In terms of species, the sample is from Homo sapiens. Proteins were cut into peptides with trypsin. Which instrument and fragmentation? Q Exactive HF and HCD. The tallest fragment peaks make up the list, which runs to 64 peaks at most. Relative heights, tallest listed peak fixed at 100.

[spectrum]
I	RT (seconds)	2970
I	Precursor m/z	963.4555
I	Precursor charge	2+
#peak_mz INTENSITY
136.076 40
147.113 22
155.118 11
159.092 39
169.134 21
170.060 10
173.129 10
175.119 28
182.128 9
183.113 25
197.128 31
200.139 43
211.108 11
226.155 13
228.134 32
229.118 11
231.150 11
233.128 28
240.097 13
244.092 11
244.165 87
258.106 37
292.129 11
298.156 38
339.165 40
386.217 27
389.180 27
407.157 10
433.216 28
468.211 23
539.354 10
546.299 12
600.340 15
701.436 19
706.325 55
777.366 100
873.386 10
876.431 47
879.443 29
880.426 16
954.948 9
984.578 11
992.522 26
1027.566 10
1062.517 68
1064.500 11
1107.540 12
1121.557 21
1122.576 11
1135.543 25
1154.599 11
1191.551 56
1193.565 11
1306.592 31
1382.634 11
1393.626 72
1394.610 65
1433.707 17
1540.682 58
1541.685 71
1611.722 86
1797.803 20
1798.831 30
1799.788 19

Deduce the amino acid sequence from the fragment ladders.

Converting the precursor at m/z 963.4555 (2+) to neutral mass gives 1924.896 Da.

y-ion ladder, read starting at the C-terminus, from H2O plus a proton (19.018):
y1 175.119: +156.101 = R
y(n) 433.216: +258.097 = tentatively E + E
y(n) 546.299: +113.083 = L/I
y(n) 706.325: +160.026 = C(+57.02)
y(n) 777.366: +71.041 = A
y(n) 876.431: +99.065 = V
y(n) 1062.517: +186.086 = W
y(n) 1191.551: +129.034 = E
y(n) 1306.592: +115.041 = D
y(n) 1393.626: +87.034 = S
y(n) 1540.682: +147.056 = F
y(n) 1611.722: +71.040 = A
y(n) 1797.803: +186.081 = W
The gap from the last y ion to the whole peptide (MH+) is 128.10, which corresponds to K

Combined: KWAFSDEWVAC[Carbamidomethyl]L{258.097}R. These steps give only the mass of each gap. I and L are not distinguished.

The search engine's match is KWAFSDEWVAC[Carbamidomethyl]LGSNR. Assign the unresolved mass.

258.097: GSN, 258.096 by calculation
The peptide's calculated mass is 1924.889 Da.

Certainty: 99%
Annotation:
777.366: y7
1611.722: y14
1393.626: y12
1541.685: y13 isotope
1062.517: y9
1540.682: y13
1191.551: y10
706.325: y6
876.431: y8
159.092: immonium W
298.156: b2-NH3
1306.592: y11
433.216: y4
175.119: y1
386.217: b3
1797.803: y15
546.299: y5
954.948: prec-NH3++